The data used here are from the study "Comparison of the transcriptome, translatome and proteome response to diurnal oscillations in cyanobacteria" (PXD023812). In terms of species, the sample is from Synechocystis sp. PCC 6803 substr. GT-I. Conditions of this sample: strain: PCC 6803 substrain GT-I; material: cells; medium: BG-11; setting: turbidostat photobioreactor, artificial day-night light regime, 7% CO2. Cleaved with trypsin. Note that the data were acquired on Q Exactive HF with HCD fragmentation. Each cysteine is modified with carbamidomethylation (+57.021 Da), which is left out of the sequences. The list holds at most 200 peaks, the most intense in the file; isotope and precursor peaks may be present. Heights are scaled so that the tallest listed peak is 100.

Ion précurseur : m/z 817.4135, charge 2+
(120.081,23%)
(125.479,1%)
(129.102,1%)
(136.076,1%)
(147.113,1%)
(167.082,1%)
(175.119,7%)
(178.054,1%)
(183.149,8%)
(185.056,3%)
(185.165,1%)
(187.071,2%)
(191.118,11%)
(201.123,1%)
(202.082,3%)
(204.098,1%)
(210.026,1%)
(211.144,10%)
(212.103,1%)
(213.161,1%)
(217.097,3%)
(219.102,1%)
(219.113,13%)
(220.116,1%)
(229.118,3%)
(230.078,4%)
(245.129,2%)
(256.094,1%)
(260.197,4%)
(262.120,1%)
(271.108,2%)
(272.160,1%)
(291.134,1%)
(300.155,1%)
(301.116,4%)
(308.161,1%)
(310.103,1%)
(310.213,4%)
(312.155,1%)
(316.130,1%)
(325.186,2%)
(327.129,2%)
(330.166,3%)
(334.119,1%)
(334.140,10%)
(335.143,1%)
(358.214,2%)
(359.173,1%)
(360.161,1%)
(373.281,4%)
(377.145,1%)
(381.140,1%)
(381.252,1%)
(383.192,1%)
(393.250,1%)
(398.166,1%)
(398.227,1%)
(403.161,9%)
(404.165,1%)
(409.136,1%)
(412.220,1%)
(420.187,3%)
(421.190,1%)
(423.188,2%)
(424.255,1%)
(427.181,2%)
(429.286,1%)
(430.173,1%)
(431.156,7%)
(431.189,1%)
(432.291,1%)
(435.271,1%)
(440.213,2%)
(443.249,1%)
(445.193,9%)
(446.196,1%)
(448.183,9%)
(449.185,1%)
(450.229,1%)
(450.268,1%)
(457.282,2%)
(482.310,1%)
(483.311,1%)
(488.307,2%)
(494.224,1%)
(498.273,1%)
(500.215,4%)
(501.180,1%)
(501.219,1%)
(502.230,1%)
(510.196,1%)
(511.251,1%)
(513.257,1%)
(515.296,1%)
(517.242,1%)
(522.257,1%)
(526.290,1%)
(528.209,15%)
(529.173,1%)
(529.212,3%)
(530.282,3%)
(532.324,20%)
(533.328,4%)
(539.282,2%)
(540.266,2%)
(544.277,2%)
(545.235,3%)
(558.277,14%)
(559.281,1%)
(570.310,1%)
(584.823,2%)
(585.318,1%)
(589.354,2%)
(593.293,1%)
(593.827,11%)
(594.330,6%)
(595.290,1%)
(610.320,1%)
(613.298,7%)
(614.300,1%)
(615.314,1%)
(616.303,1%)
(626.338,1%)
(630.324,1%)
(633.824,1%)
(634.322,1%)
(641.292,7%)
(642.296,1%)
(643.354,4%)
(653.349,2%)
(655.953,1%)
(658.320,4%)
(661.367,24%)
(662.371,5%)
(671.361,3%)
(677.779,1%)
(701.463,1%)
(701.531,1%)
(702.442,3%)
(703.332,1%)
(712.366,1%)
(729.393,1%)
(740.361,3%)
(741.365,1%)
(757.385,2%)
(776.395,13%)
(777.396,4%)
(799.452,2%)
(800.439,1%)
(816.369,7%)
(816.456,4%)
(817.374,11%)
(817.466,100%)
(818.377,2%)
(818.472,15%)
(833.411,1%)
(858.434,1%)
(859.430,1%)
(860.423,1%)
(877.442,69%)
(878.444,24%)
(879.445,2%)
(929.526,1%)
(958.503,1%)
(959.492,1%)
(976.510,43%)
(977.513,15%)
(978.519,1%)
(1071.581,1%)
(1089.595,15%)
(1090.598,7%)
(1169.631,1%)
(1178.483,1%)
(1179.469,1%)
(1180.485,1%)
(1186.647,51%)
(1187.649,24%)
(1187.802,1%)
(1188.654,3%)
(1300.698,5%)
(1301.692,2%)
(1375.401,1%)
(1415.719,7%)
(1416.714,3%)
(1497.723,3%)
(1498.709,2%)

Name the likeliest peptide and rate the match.
FADNPLVTDEPFIR
Assignment confidence: 99%
Alternatives: none

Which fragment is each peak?
175.119 = y1, 435.271 = y3, 532.324 = y4, 661.367 = y5, 776.395 = y6, 877.442 = y7, 976.510 = y8, 1089.595 = y9, 1186.647 = y10, 593.827 = y10^2+, 1300.698 = y11, 1415.719 = y12, 219.113 = b2, 334.140 = b3, 448.183 = b4, 545.235 = b5, 658.320 = b6, 757.385 = b7, 858.434 = b8, 515.296 = y4-17, 643.354 = y5-18, 859.430 = y7-18, 958.503 = y8-18, 959.492 = y8-17, 1071.581 = y9-18, 1169.631 = y10-17, 584.823 = y10-18^2+, 316.130 = b3-18, 430.173 = b4-18, 431.156 = b4-17, 528.209 = b5-17, 641.292 = b6-17, 740.361 = b7-17, 191.118 = a2, 420.187 = a4, 517.242 = a5, 630.324 = a6, 729.393 = a7, 183.149 = int. PL-28, 185.165 = int. LV-28, 187.071 = int. AD, 201.123 = int. VT, 202.082 = int. DN-28, 211.144 = int. PL, 212.103 = int. NP, 213.161 = int. LV, 230.078 = int. DN, 245.129 = int. PF, 301.116 = int. ADN, 310.213 = int. PLV, 325.186 = int. NPL, 327.129 = int. DNP, 358.214 = int. PFI, 398.166 = int. ADNP, 424.255 = int. NPLV, 440.213 = int. DNPL, 445.193 = int. VTDE, 526.290 = int. PLVTD, 120.081 = immonium F, 220.116 = b2 iso1, 335.143 = b3 iso1, 421.190 = a4 iso1, 446.196 = int. VTDE iso1, 449.185 = b4 iso1, 529.212 = b5-17 iso1, 533.328 = y4 iso1, 594.330 = y10^2+ iso1, 642.296 = b6-17 iso1, 662.371 = y5 iso1, 741.365 = b7-17 iso1, 777.396 = y6 iso1, 878.444 = y7 iso1, 879.445 = y7 iso2, 977.513 = y8 iso1, 978.519 = y8 iso2, 1090.598 = y9 iso1, 1187.649 = y10 iso1, 1188.654 = y10 iso2, 1301.692 = y11 iso1, 1416.714 = y12 iso1

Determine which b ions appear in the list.
b2, b3, b4, b5, b6, b7 and b8.